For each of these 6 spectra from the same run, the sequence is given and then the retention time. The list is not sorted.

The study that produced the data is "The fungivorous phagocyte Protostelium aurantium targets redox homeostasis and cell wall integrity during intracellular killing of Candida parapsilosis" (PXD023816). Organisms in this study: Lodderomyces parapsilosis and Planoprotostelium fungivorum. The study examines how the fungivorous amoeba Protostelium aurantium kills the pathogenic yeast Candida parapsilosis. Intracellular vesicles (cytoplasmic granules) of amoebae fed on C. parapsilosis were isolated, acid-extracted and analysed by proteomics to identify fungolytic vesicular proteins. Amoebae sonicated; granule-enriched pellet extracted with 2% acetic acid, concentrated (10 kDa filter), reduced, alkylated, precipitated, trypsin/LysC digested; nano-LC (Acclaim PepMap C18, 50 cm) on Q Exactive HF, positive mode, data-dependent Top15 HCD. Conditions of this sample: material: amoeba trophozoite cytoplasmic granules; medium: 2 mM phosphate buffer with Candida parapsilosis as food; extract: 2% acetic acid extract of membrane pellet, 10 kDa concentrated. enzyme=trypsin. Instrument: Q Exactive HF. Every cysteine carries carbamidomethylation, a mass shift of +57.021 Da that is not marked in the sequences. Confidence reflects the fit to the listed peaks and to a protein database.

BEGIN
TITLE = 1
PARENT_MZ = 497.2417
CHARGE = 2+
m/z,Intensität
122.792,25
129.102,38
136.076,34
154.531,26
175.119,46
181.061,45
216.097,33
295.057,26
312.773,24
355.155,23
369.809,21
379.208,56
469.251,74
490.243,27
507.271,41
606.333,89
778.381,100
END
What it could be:
#1 SQGDVQGFR	firm, 99%
Identified fragments:
  778.38 y7
  606.33 y5
  379.21 y3
  175.12 y1
  507.27 y4
  216.10 b2
  490.24 y4-NH3
Retention time: 19.2 min

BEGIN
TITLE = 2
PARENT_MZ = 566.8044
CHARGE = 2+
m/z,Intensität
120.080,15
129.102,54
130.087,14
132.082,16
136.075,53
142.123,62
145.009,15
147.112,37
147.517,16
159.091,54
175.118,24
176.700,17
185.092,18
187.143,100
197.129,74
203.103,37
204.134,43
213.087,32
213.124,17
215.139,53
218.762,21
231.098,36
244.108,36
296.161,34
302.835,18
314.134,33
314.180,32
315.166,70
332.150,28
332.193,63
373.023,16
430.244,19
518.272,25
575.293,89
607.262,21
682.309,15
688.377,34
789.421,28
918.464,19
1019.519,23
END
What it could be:
#1 ITETLGWQGK	firm, 99%
Identified fragments:
  187.14 a2
  575.29 y5
  197.13 b2-H2O
  315.17 y3-NH3
  332.19 y3
  129.10 y1-H2O
  159.09 W immonium
  215.14 b2
  204.13 y2
  203.10 int. TE-CO
  147.11 y1
  244.11 int. GW
  231.10 int. TE
  688.38 y6
  213.09 int. TE-H2O
  314.18 y3-H2O
  789.42 y7
  518.27 y4
  1019.52 y9
  918.46 y8
  130.09 y1-NH3
Retention time: 38.9 min

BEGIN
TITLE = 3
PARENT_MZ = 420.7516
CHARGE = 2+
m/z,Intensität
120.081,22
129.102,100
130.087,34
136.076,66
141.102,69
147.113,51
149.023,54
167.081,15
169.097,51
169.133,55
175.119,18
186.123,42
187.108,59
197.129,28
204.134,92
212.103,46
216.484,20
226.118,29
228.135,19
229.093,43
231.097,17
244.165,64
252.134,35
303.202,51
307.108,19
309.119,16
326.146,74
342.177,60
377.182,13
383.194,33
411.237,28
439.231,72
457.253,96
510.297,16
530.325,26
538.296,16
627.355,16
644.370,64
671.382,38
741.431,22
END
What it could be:
#1 VPNNLVGK	firm, 99%
Identified fragments:
  129.10 y1-H2O
  204.13 y2
  326.15 int. PNN
  439.23 int. PNNL
  644.37 y6
  342.18 int. NNL
  187.11 y2-NH3
  169.13 a2
  303.20 y3
  147.11 y1
  186.12 y2-H2O
  130.09 y1-NH3
  197.13 b2
  530.33 y5
  741.43 y7
  538.30 b5
  627.36 y6-NH3
Retention time: 19.8 min

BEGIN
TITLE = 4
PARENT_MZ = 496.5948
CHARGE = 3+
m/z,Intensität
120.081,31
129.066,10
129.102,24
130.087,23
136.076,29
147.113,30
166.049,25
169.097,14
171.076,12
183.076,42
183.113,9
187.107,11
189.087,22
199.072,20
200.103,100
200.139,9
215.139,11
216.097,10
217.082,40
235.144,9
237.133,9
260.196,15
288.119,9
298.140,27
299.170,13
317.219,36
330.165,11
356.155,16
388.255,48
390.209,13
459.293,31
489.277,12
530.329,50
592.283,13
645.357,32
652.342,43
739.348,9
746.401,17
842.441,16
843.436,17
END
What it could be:
#1 AQVSELNTDAAAGLK	firm, 99%
Identified fragments:
  200.10 b2
  530.33 y6
  388.26 y4
  183.08 b2-NH3
  217.08 int. SE
  317.22 y3
  645.36 y7
  459.29 y5
  147.11 y1
  129.10 y1-H2O
  130.09 y1-NH3
  189.09 int. SE-CO
  199.07 int. SE-H2O
  746.40 y8
  842.44 y9-H2O
  260.20 y2
  169.10 int. VS-H2O
  299.17 b3
  187.11 int. VS
  330.17 int. SEL
  129.07 int. AG
  216.10 int. NT
  288.12 int. TDA
Retention time: 38.5 min

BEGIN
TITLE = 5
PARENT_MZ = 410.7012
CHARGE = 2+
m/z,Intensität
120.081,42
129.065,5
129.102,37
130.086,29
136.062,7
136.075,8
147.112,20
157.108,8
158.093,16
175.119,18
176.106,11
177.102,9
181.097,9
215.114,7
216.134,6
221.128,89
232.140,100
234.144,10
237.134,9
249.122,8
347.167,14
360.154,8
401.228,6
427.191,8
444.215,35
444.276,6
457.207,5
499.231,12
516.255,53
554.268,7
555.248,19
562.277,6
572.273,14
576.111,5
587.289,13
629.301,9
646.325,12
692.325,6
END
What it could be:
#1 TFQPDGR	firm, 99%
Identified fragments:
  232.14 y2
  221.13 a2
  120.08 F immonium
  444.22 y4
  555.25 y5-NH3
  175.12 y1
  158.09 y1-NH3
  347.17 y3
  572.27 y5
  249.12 b2
  360.15 b3-NH3
  427.19 y4-NH3
  157.11 y1-H2O
  554.27 y5-H2O
  215.11 y2-NH3
  457.21 b4-NH3
Retention time: 16.9 min

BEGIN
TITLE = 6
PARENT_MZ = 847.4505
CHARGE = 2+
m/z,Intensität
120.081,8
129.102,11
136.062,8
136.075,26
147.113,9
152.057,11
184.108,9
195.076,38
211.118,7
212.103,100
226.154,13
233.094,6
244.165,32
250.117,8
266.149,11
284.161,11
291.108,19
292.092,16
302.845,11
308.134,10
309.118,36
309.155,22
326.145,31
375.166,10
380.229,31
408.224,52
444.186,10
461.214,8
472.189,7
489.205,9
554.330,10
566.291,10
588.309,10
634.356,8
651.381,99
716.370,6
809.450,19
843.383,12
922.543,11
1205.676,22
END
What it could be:
#1 NPNYPSVIGTPPNVPK	firm, 99%
Identified fragments:
  212.10 b2
  651.38 y6
  408.22 int. PPNV
  195.08 b2-NH3
  309.12 b3-NH3
  244.17 y2
  326.15 b3
  136.08 Y immonium
  309.16 int. PPN
  1205.68 y12
  809.45 y8
  226.15 y2-H2O
  284.16 int. PSV
  266.15 int. PSV-H2O
  129.10 y1-H2O
  375.17 int. PNY
  308.13 b3-H2O
  554.33 y5
  489.21 b4
  147.11 y1
  184.11 a2
  461.21 a4
  634.36 y6-NH3
Retention time: 48.9 min